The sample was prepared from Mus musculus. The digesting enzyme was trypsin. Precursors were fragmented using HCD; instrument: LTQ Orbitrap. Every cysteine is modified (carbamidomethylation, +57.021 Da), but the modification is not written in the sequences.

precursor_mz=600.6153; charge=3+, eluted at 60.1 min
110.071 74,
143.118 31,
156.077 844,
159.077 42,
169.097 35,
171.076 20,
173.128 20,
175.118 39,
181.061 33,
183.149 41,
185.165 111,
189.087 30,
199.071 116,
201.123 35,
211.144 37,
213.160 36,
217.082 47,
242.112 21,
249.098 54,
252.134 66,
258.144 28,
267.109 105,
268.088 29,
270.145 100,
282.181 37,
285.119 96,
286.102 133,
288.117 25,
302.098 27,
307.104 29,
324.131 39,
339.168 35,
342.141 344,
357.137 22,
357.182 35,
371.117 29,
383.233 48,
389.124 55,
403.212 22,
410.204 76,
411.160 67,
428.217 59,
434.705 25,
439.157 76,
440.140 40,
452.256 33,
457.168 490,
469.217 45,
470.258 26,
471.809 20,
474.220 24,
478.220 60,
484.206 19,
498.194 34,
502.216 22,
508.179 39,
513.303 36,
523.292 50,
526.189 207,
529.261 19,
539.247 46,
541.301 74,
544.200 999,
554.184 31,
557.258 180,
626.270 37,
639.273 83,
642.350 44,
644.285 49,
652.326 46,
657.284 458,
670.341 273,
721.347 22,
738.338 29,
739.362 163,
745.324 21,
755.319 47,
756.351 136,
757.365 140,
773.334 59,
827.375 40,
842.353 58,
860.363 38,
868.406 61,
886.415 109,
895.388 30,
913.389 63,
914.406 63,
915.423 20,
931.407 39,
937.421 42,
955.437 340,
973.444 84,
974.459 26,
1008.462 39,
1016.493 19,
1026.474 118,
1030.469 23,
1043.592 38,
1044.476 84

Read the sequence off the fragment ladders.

For the precursor at m/z 600.6153 in charge state 3+, the neutral mass is 1798.824 Da.

Start at 19.018 (water plus a proton) and follow the y series from the C-terminus:
y1 156.077: +137.059 = H
y2 285.119: +129.042 = E
y3 342.141: +57.022 = G
y4 457.168: +115.027 = D
y5 544.200: +87.032 = S
y6 657.284: +113.084 = L/I
y7 756.351: +99.067 = V
From the final y ion to the whole peptide (MH+): 1043.48 = residues not identified by this step

b series | from N-terminus | start H+ (1.007):
b2 211.144: +210.137 = a mass that would fit L/I + P
b3 282.181: +71.037 = A
b4 383.233: +101.052 = T
b5 470.258: +87.025 = S
b6 541.301: +71.043 = A
b7 670.341: +129.040 = E
b9 886.415: +216.074 = a mass that would fit D + T, or E + S
b10 973.444: +87.029 = S
b11 1044.476: +71.032 = A

That gives <210.137>ATSAE<216.074>SAVLSDGEH; these steps do not settle the rest. I and L are not distinguished.

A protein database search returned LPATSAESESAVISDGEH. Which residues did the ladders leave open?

LP accounts for the 210.137 gap (calc. 210.137).
SE accounts for the 216.074 gap (calc. 216.075).
The peptide's calculated mass is 1798.822 Da.

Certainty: high, 99%
Matched peaks: 110.071 imm H | 156.077 y1 | 159.077 SA internal | 169.097 PA internal | 171.076 TS-H2O internal | 173.128 IS-CO internal | 183.149 a2 | 185.165 VI-CO internal | 189.087 TS internal | 199.071 ES-H2O internal | 201.123 IS internal | 211.144 b2 | 213.160 VI internal | 217.082 ES internal | 252.134 PAT-H2O internal | 258.144 SAV internal | 267.109 y2-H2O | 270.145 PAT internal | 282.181 b3 | 285.119 y2 | 288.117 SAE internal | 302.098 DGE internal | 324.131 y3-H2O | 342.141 y3 | 383.233 b4 | 428.217 PATSA internal | 439.157 y4-H2O | 457.168 y4 | 470.258 b5 | 513.303 a6 | 523.292 b6-H2O | 526.189 y5-H2O | 541.301 b6 | 544.200 y5 | 557.258 PATSAE internal | 639.273 y6-H2O | 642.350 a7 | 652.326 b7-H2O | 657.284 y6 | 670.341 b7 | 738.338 y7-H2O | 739.362 b8-H2O | 756.351 y7 | 868.406 b9-H2O | 886.415 b9 | 955.437 b10-H2O | 973.444 b10 | 1016.493 a11 | 1026.474 b11-H2O | 1044.476 b11